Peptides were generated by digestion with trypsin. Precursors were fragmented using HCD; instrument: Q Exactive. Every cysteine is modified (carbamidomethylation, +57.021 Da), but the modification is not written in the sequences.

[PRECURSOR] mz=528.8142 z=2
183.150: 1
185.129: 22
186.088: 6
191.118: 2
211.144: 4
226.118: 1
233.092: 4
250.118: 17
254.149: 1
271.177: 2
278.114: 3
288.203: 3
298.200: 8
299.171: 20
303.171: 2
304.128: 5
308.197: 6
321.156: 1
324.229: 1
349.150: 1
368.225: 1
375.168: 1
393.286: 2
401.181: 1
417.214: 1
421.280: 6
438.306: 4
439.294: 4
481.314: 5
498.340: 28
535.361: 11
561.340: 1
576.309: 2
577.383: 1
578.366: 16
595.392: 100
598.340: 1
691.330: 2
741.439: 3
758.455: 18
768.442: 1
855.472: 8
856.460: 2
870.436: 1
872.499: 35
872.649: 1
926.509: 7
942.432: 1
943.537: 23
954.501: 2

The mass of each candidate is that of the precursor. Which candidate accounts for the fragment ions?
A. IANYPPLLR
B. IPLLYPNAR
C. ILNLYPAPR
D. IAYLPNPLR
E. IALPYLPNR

A, i.e. IANYPPLLR. Ion types: b and y; matched: 9 for A, 3 for B, 1 for C, 4 for D and 3 for E.

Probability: 0.99
Interpreted peaks: y2 288.20, y4 498.34, y5 595.39, y5 2+ 298.20, y6 758.46, y7 872.50, y8 943.54, b2 185.13, b3 299.17, y4-NH3 481.31, y5-NH3 578.37, y7-NH3 855.47, y8-NH3 926.51, a3 271.18, internal PL-CO 183.15, internal AN 186.09, internal PL 211.14, internal NY-CO 250.12, internal NY 278.11, internal PPL 308.20, internal PLL 324.23, internal ANY 349.15, internal NYP 375.17, internal PPLL 421.28